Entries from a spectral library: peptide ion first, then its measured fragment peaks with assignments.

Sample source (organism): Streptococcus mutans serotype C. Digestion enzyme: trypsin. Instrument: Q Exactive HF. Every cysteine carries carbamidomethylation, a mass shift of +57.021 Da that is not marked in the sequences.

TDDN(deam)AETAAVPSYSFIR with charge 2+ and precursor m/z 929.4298
869.449;100(y7) 1039.551;40(y9) 1211.642;31(y11) 968.519;28(y8) 1110.590;26(y10) 1340.677;19(y12)
136.076;11(imm. Y) 216.915;11 915.418;11 175.119;10(y1) 447.139;8(b4) 852.429;8(y7-NH3)
216.940;4 1411.701;4(y13) 159.091;4 217.082;4(b2) 458.214;4 518.172;4(b5)
332.112;4(b3) 429.126;3(b4-H2O) 801.292;3(b8-H2O) 872.320;3(b9-H2O) 187.071;3(int. N(deam)A) 500.164;3(b5-H2O)
993.508;3 129.102;3 629.201;3(b6-H2O) 712.238;3 201.123;3 647.213;3(b6)
231.061;3(int. DD) 346.089;3(int. DDN(deam)) 454.155;2 819.292;2(b8) 173.128;2 522.292;2
282.632;2
How sure: near certain

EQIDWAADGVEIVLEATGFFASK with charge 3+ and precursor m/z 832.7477
1070.545;100(y10) 656.333;98(y6) 957.453;93(y9) 828.420;73(y8) 757.391;63(y7) 1214.523;55(b11)
303.703;42 234.144;39(y2) 654.289;36(b5-H2O) 240.098;33(b2-H2O) 1169.594;31(y11) 986.425;30(b9)
305.180;29(y3) 452.249;27(y4) 468.214;25(b4-H2O) 743.337;24(b6) 215.137;24(int. EI-CO) 258.105;21(b2)
422.211;21 217.037;20 243.131;20(int. EI)
How sure: near certain